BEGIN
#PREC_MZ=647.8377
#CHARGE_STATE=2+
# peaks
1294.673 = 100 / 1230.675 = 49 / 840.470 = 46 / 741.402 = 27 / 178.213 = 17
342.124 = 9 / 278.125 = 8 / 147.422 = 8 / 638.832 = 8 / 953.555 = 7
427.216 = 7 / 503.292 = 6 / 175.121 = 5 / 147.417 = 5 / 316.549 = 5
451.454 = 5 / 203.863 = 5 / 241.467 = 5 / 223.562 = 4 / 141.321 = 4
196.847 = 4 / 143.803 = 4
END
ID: M[Oxidation]GHIVHTLTNR
ID confidence: firm, 99%
Also possible: none close
Mods: oxidation on M1 | Molecular formula: C54H91N19O16S | Calculated monoisotopic mass: 1293.6612 Da | Error: -0.3 ppm | Explained intensity: 64% | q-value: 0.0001 | Residues whose order the peaks leave open: M1-H3, H6-T7, L8-N10
Marked peaks: 175.121 y1 | 278.125 b3-64 | 342.124 b3 | 503.292 y4 | 638.832 parent-18^2+ | 741.402 y6 | 840.470 y7 | 953.555 y8 | 1294.673 parent

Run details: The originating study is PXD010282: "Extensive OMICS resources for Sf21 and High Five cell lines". The study's record names Spodoptera frugiperda and Trichoplusia ni. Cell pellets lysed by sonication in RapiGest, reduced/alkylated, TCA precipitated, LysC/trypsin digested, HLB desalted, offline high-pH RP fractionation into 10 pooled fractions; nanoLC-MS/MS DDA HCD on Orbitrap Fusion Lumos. Recorded for this sample: strain: High Five; material: cells; extract: tryptic peptides, high pH reversed-phase prefractionated; method: MaxQuant Andromeda peak list, HCD FTMS. The proteins were cleaved with trypsin. Where isotope peaks gave a fragment's charge, it was converted to its singly charged m/z.